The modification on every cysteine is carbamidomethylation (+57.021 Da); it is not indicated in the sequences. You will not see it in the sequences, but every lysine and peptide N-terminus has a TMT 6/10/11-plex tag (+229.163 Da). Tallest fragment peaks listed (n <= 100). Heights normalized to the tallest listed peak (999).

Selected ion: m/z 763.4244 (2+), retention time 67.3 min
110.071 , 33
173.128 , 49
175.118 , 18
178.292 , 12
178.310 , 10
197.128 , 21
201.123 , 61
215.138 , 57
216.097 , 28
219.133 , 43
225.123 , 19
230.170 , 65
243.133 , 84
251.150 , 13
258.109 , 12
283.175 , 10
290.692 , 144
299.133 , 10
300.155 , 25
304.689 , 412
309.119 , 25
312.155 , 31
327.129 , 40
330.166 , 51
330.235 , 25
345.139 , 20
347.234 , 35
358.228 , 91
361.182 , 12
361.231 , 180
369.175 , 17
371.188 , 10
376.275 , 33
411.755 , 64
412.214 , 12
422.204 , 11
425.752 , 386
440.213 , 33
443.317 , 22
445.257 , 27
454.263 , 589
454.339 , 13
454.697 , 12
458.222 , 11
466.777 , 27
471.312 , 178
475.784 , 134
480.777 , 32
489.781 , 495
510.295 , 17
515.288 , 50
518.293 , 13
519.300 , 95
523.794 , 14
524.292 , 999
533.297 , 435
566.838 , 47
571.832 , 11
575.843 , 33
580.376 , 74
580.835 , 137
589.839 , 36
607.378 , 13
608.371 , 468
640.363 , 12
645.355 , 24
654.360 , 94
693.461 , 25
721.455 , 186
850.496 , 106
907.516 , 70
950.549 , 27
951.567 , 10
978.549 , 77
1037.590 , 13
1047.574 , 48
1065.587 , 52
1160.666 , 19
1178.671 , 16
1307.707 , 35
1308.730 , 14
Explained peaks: 219.133 y_2 | 358.228 b_1 | 471.312 b_2 | 608.371 b_3 | 721.455 b_4 | 850.496 b_5 | 907.516 b_6 | 454.263 b_6++ | 978.549 b_7 | 489.781 b_7++ | 1065.587 b_8 | 533.297 b_8++ | 1178.671 b_9 | 589.839 b_9++ | 1307.707 b_10 | 654.360 b_10++ | 201.123 y_2-H2O | 330.166 y_3-H2O | 445.257 b_6-H2O++ | 480.777 b_7-H2O++ | 1047.574 b_8-H2O | 524.292 b_8-H2O++ | 1160.666 b_9-H2O | 580.835 b_9-H2O++ | 645.355 b_10-H2O++ | 330.235 a_1 | 443.317 a_2 | 580.376 a_3 | 693.461 a_4 | 1037.590 a_8 | 215.138 int(LE-CO) | 216.097 int(GAS) | 225.123 int(LE-H2O) | 243.133 int(LE) | 251.150 int(LH) | 258.109 int(EGA) | 300.155 int(LEG) | 345.139 int(EGAS) | 110.071 imm. H | 230.170 tag ion
Call: QLHLEGASLELS
Estimated confidence: weak
Alternative assignments: QLHIEGASLELS (weak)
I/L variants: identical fragment masses.
Measured neutral mass: 1524.834 Da

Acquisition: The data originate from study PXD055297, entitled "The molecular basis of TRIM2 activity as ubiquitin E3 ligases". Species listed for the study: Homo sapiens and Mus musculus. The study identifies ubiquitination substrates of the E3 ligase TRIM2 with ubiquitin-specific proximity labelling and TMT proteomics in transfected HEK293-T cells, maps TMEM106B ubiquitination sites and interactors, and profiles the full proteome of wild type versus TRIM2/TRIM3 double knockout mouse stem cell-derived neurons. The sample: method: TMT isobaric labelling, high pH reversed-phase fractionation, nanoLC-MS/MS DDA; fraction: fraction 10. Protease: trypsin. Fragmentation method: HCD.